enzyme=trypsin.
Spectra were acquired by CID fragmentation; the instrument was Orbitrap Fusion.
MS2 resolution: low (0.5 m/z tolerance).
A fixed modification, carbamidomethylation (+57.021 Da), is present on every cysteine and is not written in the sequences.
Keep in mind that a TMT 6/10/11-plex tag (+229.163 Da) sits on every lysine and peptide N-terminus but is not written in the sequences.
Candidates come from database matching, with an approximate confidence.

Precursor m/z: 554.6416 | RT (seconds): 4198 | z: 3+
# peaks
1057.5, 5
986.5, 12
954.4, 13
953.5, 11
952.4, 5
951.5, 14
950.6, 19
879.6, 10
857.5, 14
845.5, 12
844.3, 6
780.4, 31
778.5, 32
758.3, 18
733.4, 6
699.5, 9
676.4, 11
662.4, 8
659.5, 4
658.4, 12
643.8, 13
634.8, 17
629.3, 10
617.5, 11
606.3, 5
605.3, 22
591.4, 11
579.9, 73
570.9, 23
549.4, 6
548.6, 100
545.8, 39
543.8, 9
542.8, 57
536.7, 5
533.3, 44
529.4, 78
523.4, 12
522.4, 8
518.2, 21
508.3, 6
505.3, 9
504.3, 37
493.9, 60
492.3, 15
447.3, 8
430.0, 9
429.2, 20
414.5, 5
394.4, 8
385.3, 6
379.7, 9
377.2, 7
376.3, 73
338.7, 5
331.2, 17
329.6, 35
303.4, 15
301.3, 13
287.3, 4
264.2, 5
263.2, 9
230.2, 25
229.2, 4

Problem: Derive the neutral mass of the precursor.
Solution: (m/z − 1.00728) × 3 = 1660.903 Da.

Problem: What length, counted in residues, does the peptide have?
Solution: The peptide is 11 residues long.

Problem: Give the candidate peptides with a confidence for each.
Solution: DNAVEVEATQK
Estimated confidence: very high, 99%

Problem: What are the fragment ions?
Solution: y1 = 376.3; y2 = 504.3; y3 = 605.3; y3++ = 303.4; y4 = 676.4; y4++ = 338.7; b4 = 629.3; b5 = 758.3; b5++ = 379.7; b6 = 857.5; b6++ = 429.2; b7 = 986.5; b7++ = 493.9; b8 = 1057.5; b8++ = 529.4; b9++ = 579.9; b10++ = 643.8; y4-H2O = 658.4; y5-H2O++ = 394.4; y7-H2O++ = 508.3; b9-H2O++ = 570.9; b10-H2O++ = 634.8; precursor-H2O+++ = 548.6; y1 13C = 377.2; y2 13C = 505.3; y3 13C = 606.3

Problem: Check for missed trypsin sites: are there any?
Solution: No site was missed.

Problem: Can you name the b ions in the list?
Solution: b4, b5, b6, b7, b8, b9 and b10.

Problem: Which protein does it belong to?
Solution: Uncharacterized protein (PAPYR_7772, A0ABQ8UHE5), residues 1404 to 1414.

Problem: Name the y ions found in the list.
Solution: y1, y2, y3 and y4.